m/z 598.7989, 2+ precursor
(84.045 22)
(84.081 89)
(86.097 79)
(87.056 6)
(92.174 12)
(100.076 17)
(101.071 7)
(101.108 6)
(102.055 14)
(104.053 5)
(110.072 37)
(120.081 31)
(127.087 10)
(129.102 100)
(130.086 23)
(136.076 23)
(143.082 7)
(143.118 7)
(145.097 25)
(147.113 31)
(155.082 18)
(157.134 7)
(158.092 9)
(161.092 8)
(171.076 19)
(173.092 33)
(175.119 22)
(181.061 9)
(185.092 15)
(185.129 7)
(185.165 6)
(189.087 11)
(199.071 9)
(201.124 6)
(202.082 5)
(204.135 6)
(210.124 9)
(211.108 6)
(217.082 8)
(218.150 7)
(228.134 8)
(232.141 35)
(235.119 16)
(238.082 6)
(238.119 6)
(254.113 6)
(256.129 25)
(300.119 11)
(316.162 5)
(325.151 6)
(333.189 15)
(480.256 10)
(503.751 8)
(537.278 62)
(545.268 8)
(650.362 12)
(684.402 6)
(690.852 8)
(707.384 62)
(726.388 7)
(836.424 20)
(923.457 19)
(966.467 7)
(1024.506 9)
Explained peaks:
y(1): 175.119
y(2): 232.141
y(3): 333.189
y(4): 480.256
y(5): 537.278
y(6): 650.362
y(7): 707.384
y(8): 836.424
y(9): 923.457
y(10): 1024.506
b(2): 173.092
y(1)-NH3: 158.092
y(3)-NH3: 316.162
y(10)-H2O²⁺: 503.751
b(2)-H2O: 155.082
b(3)-H2O: 256.129
a(2): 145.097
int. TS-CO: 161.092
int. TS-H2O: 171.076
int. TS: 189.087
int. SE-H2O: 199.071
int. SE: 217.082
int. GLG: 228.134
immonium E-H2O: 84.045
immonium L/I: 86.097
immonium E: 102.055
immonium F: 120.081
Likeliest peptide: ATTSEGLGFTGR
P(correct): 99%
PTMs: none
Elemental formula: C50H81N15O19
Mass error: -0.1 ppm
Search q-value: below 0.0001
Organism: Aliivibrio salmonicida
Measured neutral mass: 1195.583 Da
Order not shown by the fragments: A1-T2

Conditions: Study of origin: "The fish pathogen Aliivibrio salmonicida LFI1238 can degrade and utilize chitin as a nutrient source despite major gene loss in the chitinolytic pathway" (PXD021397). The sample is from Aliivibrio salmonicida LFI1238. The sample: strain: LFI1238; medium: minimal medium with 1% beta-chitin as sole carbon source; time: mid-exponential phase. Proteins were digested with trypsin. The fragmentation method was HCD, and the measurements were made on Q Exactive.